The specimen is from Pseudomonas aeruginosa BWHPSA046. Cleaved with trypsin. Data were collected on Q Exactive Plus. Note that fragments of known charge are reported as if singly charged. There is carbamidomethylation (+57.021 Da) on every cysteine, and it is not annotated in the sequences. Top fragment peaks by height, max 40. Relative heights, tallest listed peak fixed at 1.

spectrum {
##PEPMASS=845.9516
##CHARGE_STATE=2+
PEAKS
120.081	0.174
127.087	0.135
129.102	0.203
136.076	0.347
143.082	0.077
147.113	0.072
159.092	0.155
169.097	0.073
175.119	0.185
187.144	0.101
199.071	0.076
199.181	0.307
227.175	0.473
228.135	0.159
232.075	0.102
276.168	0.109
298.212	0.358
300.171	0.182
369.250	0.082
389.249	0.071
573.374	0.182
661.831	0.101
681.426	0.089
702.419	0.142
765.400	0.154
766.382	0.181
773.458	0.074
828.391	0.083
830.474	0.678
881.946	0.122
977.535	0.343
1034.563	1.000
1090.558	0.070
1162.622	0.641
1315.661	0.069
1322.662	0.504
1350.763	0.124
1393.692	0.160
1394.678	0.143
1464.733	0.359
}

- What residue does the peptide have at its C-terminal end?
  Arginine, symbol R.

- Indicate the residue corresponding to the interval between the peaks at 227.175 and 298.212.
  Gap of 71.037 observed, consistent with residue mass 71.037 for alanine (A).

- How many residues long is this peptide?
  16 residues long.

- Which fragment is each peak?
    120.081 immonium F
  143.082 internal AA
  175.119 y1
  199.181 a2
  227.175 b2
  232.075 internal AC
  276.168 y2
  298.212 b3
  369.250 b4
  389.249 y3
  573.374 y5
  661.831 y12^2
  702.419 y6
  773.458 y7
  830.474 y8
  977.535 y9
  1034.563 y10
  1162.622 y11
  1322.662 y12
  1393.692 y13
  1464.733 y14

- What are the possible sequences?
  ILAACQGFGAEALLTR
Est. probability: 0.99
Lower-ranked matches: none found

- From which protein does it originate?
  3-deoxy-manno-octulosonate cytidylyltransferase (kdsB, Q9HZM5), residues 56 to 71.